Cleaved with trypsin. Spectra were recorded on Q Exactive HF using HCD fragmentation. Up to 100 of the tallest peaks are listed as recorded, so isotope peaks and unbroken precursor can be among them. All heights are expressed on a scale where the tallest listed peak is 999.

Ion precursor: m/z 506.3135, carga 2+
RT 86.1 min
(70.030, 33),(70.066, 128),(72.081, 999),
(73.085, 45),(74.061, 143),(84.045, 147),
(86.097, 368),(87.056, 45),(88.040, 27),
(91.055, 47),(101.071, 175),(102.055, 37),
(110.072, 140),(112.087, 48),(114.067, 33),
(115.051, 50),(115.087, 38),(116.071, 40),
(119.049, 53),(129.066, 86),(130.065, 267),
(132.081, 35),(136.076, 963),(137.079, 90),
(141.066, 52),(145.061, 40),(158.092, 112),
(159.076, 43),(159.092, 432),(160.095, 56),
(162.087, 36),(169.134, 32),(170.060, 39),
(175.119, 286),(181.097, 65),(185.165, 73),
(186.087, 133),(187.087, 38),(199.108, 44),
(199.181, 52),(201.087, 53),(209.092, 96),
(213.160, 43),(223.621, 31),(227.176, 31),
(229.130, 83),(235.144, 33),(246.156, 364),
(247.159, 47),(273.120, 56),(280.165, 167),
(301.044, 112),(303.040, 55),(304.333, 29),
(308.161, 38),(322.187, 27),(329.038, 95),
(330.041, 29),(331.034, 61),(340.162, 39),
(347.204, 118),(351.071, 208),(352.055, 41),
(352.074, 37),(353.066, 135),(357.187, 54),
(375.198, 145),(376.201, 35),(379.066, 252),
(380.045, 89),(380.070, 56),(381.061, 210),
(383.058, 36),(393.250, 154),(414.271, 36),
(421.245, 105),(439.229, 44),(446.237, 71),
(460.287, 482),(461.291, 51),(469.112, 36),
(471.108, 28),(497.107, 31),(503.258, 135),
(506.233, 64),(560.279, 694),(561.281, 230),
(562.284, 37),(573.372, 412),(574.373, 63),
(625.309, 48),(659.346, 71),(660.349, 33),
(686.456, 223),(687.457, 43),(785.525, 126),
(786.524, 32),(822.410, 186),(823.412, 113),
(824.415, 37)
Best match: EPVLILTAR
Confidence in the match: 99%
Modified residues: none
Formula: C46H82N12O13
Calculated mass: 1010.6124 Da
Share of listed intensity explained: 38%
Measured neutral mass: 1010.612 Da
Order taken from the database: E1-P2
Peak labels: y1 at 175.119 | y2 at 246.156 | y3 at 347.204 | y4 at 460.287 | y5 at 573.372 | y6 at 686.456 | y7 at 785.525 | y1-NH3 at 158.092 | y2-NH3 at 229.130 | b2-H2O at 209.092 | b3-H2O at 308.161 | b4-H2O at 421.245 | a1 at 102.055 | a2 at 199.108 | immonium P at 70.066 | immonium V at 72.081 | immonium T at 74.061 | immonium E-H2O at 84.045 | immonium L/I at 86.097 | immonium R-NH3 at 112.087 | immonium V isotope at 73.085 | y2 isotope at 247.159 | y4 isotope at 461.291 | y5 isotope at 574.373 | y6 isotope at 687.457 | y7 isotope at 786.524